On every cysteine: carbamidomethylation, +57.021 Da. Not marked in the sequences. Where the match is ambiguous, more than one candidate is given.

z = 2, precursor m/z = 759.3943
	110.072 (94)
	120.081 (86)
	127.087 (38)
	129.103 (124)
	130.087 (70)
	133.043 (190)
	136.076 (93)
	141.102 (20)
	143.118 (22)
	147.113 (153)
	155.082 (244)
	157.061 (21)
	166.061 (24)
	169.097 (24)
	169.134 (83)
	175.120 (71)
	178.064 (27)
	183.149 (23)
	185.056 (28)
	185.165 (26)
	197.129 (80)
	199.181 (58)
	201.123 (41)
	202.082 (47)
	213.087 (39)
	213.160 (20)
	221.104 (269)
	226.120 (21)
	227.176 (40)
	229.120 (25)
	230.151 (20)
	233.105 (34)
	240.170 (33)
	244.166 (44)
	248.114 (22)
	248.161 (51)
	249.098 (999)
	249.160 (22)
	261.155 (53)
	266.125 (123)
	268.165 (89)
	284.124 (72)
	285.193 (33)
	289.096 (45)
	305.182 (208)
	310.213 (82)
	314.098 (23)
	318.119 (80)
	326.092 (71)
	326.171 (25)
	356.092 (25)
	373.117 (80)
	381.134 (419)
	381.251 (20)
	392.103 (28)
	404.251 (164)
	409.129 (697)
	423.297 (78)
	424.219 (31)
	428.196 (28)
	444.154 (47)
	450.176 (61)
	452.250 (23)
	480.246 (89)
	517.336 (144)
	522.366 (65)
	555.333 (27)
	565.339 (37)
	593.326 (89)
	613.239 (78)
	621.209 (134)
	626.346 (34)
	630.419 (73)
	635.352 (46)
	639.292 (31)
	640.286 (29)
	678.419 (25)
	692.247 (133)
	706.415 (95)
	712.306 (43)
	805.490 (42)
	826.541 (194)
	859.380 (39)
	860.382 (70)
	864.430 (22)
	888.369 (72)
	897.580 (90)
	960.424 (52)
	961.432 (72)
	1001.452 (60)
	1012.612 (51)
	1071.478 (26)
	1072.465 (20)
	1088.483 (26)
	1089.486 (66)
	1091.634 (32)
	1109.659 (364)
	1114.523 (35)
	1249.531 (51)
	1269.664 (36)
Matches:
1) (-17.03)-QHCPDAPVILVGTK (prob. 0.99)
Calculated mass: 1516.7708 Da
Explained intensity: 71%
Backbone bonds with an ion: 11 of 13
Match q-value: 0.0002
Protein: Rac-like GTPase (mig-2, G5EBV3)
Observed mass: 1516.774 Da
Peaks accounted for: 110.07: imm H, 129.10: y_1-H2O+, 130.09: y_1-NH3+, 133.04: imm C(cam), 141.10: int. AP-CO, 147.11: y_1+, 169.10: int. AP, 169.13: int. PV-CO, 185.17: int. VI-CO, 197.13: int. PV, 199.18: int. IL-CO, 213.09: int. PD, 213.16: int. VI, 221.10: a_2+, 227.18: int. IL, 230.15: y_2-H2O+, 248.16: y_2+, 249.10: b_2+, 268.17: int. APV, 284.12: int. PDA, 305.18: y_3+, 310.21: int. PVI, 373.12: int. CPD, 381.13: a_3+, 381.25: int. APVI, 392.10: b_3-NH3+, 404.25: y_4+, 409.13: b_3+, 423.30: int. PVIL, 444.15: int. CPDA, 480.25: int. PDAPV, 517.34: y_5+, 522.37: int. PVILV, 555.33: y_11++, 593.33: int. PDAPVI, 621.21: b_5+, 626.35: y_12-H2O++, 630.42: y_6+, 635.35: y_12++, 692.25: b_6+, 826.54: y_8+, 888.37: b_8+, 897.58: y_9+, 1001.45: b_9+, 1012.61: y_10+, 1109.66: y_11+

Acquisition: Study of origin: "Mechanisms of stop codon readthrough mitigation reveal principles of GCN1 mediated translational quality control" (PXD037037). The study covers Caenorhabditis elegans and Homo sapiens. Protein cleavage by trypsin. Tandem mass spectra were obtained on Q Exactive HF by means of HCD fragmentation.